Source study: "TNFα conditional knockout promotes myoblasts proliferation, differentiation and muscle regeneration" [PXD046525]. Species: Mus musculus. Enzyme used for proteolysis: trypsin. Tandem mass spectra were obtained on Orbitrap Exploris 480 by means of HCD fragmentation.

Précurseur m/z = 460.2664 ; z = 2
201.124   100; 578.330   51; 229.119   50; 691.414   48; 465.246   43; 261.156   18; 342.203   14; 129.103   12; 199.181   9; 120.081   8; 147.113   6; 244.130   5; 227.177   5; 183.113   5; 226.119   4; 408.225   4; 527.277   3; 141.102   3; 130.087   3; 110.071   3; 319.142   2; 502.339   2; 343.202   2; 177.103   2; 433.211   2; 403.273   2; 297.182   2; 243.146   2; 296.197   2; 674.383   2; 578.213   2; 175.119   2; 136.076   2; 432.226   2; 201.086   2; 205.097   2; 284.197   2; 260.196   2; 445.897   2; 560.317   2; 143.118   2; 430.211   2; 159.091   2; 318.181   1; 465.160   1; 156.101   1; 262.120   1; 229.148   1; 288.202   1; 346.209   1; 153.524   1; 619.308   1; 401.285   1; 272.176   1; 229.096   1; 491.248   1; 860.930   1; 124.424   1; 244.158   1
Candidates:
1) DLLLGFNK (99%)
Molecular formula: C43H70N10O12
Mass error: +0.8 ppm
Backbone bonds with an ion: 6 of 7
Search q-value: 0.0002
Protein's organism: Mus musculus
Measured neutral mass: 918.518 Da
Residues the ladder does not order: D1-L2
Fragment ions: 201.124 [a2]; 578.330 [y5]; 229.119 [b2]; 691.414 [y6]; 465.246 [y4]; 261.156 [y2]; 342.203 [b3]; 129.103 [y1-18]; 199.181 [LL-28 internal]; 120.081 [immonium F]; 147.113 [y1]; 244.130 [y2-17]; 227.177 [LL internal]; 408.225 [y3]; 130.087 [y1-17]; 319.142 [GFN internal]; 177.103 [GF-28 internal]; 243.146 [y2-18]; 674.383 [y6-17]; 432.226 [LGFN internal]; 205.097 [GF internal]; 284.197 [LLG internal]; 318.181 [LGF internal]; 262.120 [FN internal]; 346.209 [y6^2]